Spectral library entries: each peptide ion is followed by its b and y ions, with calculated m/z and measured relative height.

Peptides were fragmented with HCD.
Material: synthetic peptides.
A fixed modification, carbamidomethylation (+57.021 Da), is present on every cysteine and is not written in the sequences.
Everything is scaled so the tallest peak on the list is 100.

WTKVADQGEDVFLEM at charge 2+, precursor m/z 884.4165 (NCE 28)
150.058 (24%)(y1) 279.101 (67%)(y2)
288.134 (14%)(b2) 392.185 (31%)(y3)
416.229 (17%)(b3) 508.246 (5%)(b9²⁺)
515.298 (26%)(b4) 539.253 (21%)(y4)
565.759 (71%)(b10²⁺) 586.335 (29%)(b5)
615.293 (41%)(b11²⁺) 688.828 (34%)(b12²⁺)
701.362 (29%)(b6) 745.370 (24%)(b13²⁺)
753.349 (5%)(y6) 809.891 (17%)(b14²⁺)
829.420 (26%)(b7) 886.442 (12%)(b8)
1015.484 (16%)(b9) 1130.511 (53%)(b10)
1229.580 (100%)(b11) 1376.648 (81%)(b12)
1489.732 (45%)(b13)

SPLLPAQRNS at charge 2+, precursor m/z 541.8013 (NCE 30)
185.092 (8%)(b2) 298.176 (46%)(b3)
336.675 (7%)(y6²⁺) 376.194 (1%)(y3)
411.260 (16%)(b4) 498.285 (2%)(y9²⁺)
575.290 (3%)(y5) 672.342 (100%)(y6)
785.426 (14%)(y7) 898.510 (6%)(y8)

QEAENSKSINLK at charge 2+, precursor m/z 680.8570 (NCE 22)
147.113 (36%)(y1) 258.108 (67%)(b2)
260.197 (26%)(y2) 329.146 (18%)(b3)
374.240 (34%)(y3) 452.267 (10%)(y8²⁺)
458.188 (23%)(b4) 487.324 (11%)(y4)
551.262 (7%)(b10²⁺) 552.306 (100%)(y10²⁺)
572.231 (8%)(b5) 574.356 (32%)(y5)
607.804 (29%)(b11²⁺) 616.828 (32%)(y11²⁺)
659.263 (11%)(b6) 702.451 (17%)(y6)
787.358 (10%)(b7) 789.483 (27%)(y7)
903.526 (39%)(y8) 987.474 (10%)(b9)
1032.568 (28%)(y9) 1101.517 (13%)(b10)
1103.605 (59%)(y10) 1214.601 (18%)(b11)

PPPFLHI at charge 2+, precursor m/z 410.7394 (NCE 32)
132.102 (12%)(y1) 195.113 (16%)(b2)
269.161 (100%)(y2) 313.687 (28%)(y5²⁺)
345.192 (9%)(b6²⁺) 362.213 (92%)(y6²⁺)
382.245 (26%)(y3) 439.234 (14%)(b4)
529.313 (14%)(y4) 552.318 (35%)(b5)
626.366 (100%)(y5) 689.377 (6%)(b6)
723.419 (88%)(y6)

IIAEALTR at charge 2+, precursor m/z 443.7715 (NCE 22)
227.175 (27%)(b2) 276.167 (1%)(y2)
298.213 (3%)(b3) 330.687 (1%)(y6²⁺)
387.229 (3%)(y7²⁺) 389.251 (2%)(y3)
460.288 (7%)(y4) 589.330 (10%)(y5)
660.367 (100%)(y6) 773.452 (9%)(y7)

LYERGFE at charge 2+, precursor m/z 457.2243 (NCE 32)
148.060 (10%)(y1) 277.155 (3%)(b2)
295.129 (2%)(y2) 400.682 (2%)(y6²⁺)
508.251 (14%)(y4) 562.298 (1%)(b4)
637.294 (79%)(y5) 766.388 (4%)(b6)
800.357 (100%)(y6)

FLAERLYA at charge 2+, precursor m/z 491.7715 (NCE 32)
253.118 (2%)(y2) 261.160 (9%)(b2)
522.303 (5%)(y4) 617.341 (4%)(b5)
651.346 (13%)(y5) 722.383 (100%)(y6)
730.425 (3%)(b6) 835.467 (21%)(y7)

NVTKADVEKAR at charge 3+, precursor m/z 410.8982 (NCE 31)
175.119 (27%)(y1) 187.629 (4%)(y3²⁺)
214.119 (13%)(b2) 246.156 (14%)(y2)
301.685 (20%)(y5²⁺) 315.166 (3%)(b3)
359.198 (4%)(y6²⁺) 374.251 (29%)(y3)
394.717 (18%)(y7²⁺) 443.261 (3%)(b4)
458.764 (39%)(y8²⁺) 503.294 (31%)(y4)
509.288 (100%)(y9²⁺) 514.298 (7%)(b5)
602.362 (21%)(y5) 629.325 (5%)(b6)
717.389 (30%)(y6) 788.426 (71%)(y7)
916.521 (4%)(y8)

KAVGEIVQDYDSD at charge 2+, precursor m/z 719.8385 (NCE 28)
134.045 (15%)(y1) 200.139 (5%)(b2)
221.077 (100%)(y2) 299.208 (21%)(b3)
336.104 (21%)(y3) 349.216 (4%)(b7²⁺)
356.229 (3%)(b4) 413.245 (3%)(b8²⁺)
470.759 (10%)(b9²⁺) 485.272 (32%)(b5)
499.167 (8%)(y4) 552.290 (2%)(b10²⁺)
598.356 (62%)(b6) 609.804 (10%)(b11²⁺)
614.194 (9%)(y5) 653.320 (12%)(b12²⁺)
697.424 (82%)(b7) 742.253 (18%)(y6)
825.483 (47%)(b8) 841.321 (7%)(y7)
940.510 (68%)(b9) 954.405 (3%)(y8)
1103.573 (35%)(b10) 1140.469 (2%)(y10)
1218.600 (44%)(b11)

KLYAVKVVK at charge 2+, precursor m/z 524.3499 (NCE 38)
147.113 (90%)(y1) 242.186 (25%)(b2)
246.181 (50%)(y2) 345.250 (25%)(y3)
401.763 (5%)(b7²⁺) 405.250 (15%)(b3)
473.345 (50%)(y4) 476.287 (15%)(b4)
572.413 (20%)(y5) 575.355 (45%)(b5)
643.450 (35%)(y6) 703.450 (15%)(b6)
802.519 (15%)(b7) 806.513 (100%)(y7)
901.587 (5%)(b8) 919.598 (35%)(y8)

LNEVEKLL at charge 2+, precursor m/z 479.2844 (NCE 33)
132.102 (46%)(y1) 228.134 (100%)(b2)
245.186 (20%)(y2) 301.200 (6%)(y5²⁺)
357.177 (39%)(b3) 373.281 (74%)(y3)
456.245 (10%)(b4) 502.324 (75%)(y4)
601.392 (43%)(y5) 713.383 (42%)(b6)
730.435 (44%)(y6) 826.467 (19%)(b7)
844.477 (66%)(y7)

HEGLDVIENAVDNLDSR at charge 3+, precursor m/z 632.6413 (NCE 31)
175.119 (3%)(y1) 262.151 (42%)(y2)
267.109 (8%)(b2) 326.158 (4%)(b6²⁺)
377.178 (12%)(y3) 382.701 (9%)(b7²⁺)
409.704 (2%)(y7²⁺) 437.214 (4%)(b4)
447.222 (9%)(b8²⁺) 490.262 (7%)(y4)
504.243 (5%)(b9²⁺) 539.762 (25%)(b10²⁺)
552.241 (29%)(b5) 604.305 (35%)(y5)
623.307 (12%)(y11²⁺) 651.310 (100%)(b6)
719.332 (100%)(y6) 764.394 (61%)(b7)
818.400 (66%)(y7) 889.437 (21%)(y8)
893.436 (39%)(b8) 1003.480 (28%)(y9)
1007.479 (13%)(b9) 1078.516 (16%)(b10)
1132.523 (14%)(y10) 1406.655 (1%)(b13)